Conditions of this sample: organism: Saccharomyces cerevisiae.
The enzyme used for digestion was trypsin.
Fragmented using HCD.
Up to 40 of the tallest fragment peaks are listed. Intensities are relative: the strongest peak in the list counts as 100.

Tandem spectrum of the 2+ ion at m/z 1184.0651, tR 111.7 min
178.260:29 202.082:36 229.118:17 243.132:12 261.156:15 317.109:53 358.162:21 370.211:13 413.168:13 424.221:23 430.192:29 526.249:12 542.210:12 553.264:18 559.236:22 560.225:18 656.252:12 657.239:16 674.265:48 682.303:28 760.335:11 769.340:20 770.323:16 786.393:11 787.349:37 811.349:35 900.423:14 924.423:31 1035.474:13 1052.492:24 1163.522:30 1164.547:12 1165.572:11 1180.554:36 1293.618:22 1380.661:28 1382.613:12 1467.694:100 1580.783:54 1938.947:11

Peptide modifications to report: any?
The answer is no.

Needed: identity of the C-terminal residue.
K, lysine.

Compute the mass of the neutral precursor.
The m/z less the proton mass (1.00728), all multiplied by 2, is 2366.116 Da.

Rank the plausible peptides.
  NSDLEDIISSIQQLEEEYNK (prob. 99%)

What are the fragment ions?
b2+ 202.082, int. DL 229.118, int. LE 243.132, y2+ 261.156, b3+ 317.109, int. DLE 358.162, int. IQQ 370.211, b4-NH3+ 413.168, y3+ 424.221, b4+ 430.192, b5-NH3+ 542.210, y4+ 553.264, b5+ 559.236, b6-H2O+ 656.252, b6-NH3+ 657.239, b6+ 674.265, y5+ 682.303, b7-H2O+ 769.340, b7-NH3+ 770.323, b7+ 787.349, y6+ 811.349, b8+ 900.423, y7+ 924.423, y8-NH3+ 1035.474, y8+ 1052.492, y9-NH3+ 1163.522, y9+ 1180.554, y10+ 1293.618, y11+ 1380.661, y12+ 1467.694, y13+ 1580.783

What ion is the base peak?
You are looking at y12+ at m/z 1467.694, which corresponds to the last 12 residues (SSIQQLEEEYNK), charge 1+.

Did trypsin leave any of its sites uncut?
No site was missed.

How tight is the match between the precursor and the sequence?
The deviation from the calculated m/z of 1184.0635 is +1.3 ppm.

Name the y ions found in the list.
y2, y3, y4, y5, y6, y7, y8, y9, y10, y11, y12 and y13.